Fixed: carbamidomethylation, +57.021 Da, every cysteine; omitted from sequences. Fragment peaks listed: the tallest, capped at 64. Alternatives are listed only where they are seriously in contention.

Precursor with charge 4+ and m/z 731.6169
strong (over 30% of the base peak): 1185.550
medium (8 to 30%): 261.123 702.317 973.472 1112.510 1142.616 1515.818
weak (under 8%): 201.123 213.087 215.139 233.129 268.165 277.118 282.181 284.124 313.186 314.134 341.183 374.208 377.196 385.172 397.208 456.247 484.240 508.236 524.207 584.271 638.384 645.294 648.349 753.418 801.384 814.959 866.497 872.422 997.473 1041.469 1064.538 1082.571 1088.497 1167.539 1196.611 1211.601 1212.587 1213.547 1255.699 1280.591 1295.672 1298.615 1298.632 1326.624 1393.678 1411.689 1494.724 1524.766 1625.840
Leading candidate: LTAFELQHDGVDVSLIPDTAVGHMMAR - 99%
PTMs: none
Matched intensity: 62%
Protein: Putative methylthioribose-1-phosphate isomerase (mtnA, A0A060HVE8)
Position in protein: 207-233
Taxon: Nitrososphaera viennensis
Observed mass: 2922.438 Da
Peak assignments:
| m/z | ion |
|---|---|
| 1185.550 | y11 |
| 702.317 | y6 |
| 973.472 | y9 |
| 1298.632 | y12 |
| 215.139 | b2 |
| 801.384 | y7 |
| 268.165 | b3-18 |
| 1326.624 | b12 |
| 1494.724 | b14-18 |
| 1088.497 | y10 |
| 385.172 | internal PDTA |
| 201.123 | internal SL |
| 872.422 | y8 |
| 645.294 | y5 |
| 314.134 | internal PDT |
| 1211.601 | b11 |
| 508.236 | y4 |
| 213.087 | internal PD |
| 1167.539 | y11-18 |
| 484.240 | internal PDTAV |
| 377.196 | y3 |
| 584.271 | y11-18^2+ |
| 277.118 | internal FE |

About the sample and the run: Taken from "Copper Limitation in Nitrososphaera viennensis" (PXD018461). Sample: Nitrososphaera viennensis EN76. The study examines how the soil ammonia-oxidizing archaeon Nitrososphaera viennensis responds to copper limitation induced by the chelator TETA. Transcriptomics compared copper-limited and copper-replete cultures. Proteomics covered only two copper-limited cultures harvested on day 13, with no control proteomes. Experimental condition: strain: EN76; material: cells; treatment: copper limitation (TETA chelator); time: 13 days; extract: TRIzol protein extract. Enzyme used for proteolysis: trypsin. The instrument was Q Exactive Plus. Fragments with a clear isotope pattern were recalculated as singly charged ions.